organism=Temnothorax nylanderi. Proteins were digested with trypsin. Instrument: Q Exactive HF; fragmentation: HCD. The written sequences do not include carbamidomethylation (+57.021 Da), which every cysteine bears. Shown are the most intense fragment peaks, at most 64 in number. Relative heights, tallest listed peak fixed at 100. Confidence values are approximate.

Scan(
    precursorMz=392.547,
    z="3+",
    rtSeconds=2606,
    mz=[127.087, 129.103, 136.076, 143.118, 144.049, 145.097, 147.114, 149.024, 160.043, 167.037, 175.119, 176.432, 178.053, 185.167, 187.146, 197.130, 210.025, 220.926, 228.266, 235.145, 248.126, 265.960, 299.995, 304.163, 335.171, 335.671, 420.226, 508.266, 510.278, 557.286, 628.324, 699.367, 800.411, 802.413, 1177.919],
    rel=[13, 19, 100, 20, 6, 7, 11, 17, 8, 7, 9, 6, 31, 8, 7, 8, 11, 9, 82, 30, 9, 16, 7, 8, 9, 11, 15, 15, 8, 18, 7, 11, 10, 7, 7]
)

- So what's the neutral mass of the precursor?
  First m/z − 1.00728, then × 3: 1174.619 Da.

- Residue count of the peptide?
  The peptide is 10 residues long.

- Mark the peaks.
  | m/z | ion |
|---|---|
| 147.11 | y(1) +K |
| 420.23 | y(3) +CI |
| 557.29 | y(4) +H |
| 628.32 | y(5) +A |
| 699.37 | y(6) +A |
| 800.41 | y(7) +T |
| 129.10 | y(1)-18 |
| 235.15 | a(2) |
| 136.08 | immonium Y |

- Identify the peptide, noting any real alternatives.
  1) YVLTAAHCIK [99%]

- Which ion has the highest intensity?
  m/z 136.076 is immonium Y: the immonium ion of tyrosine.

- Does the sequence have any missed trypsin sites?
  No missed sites.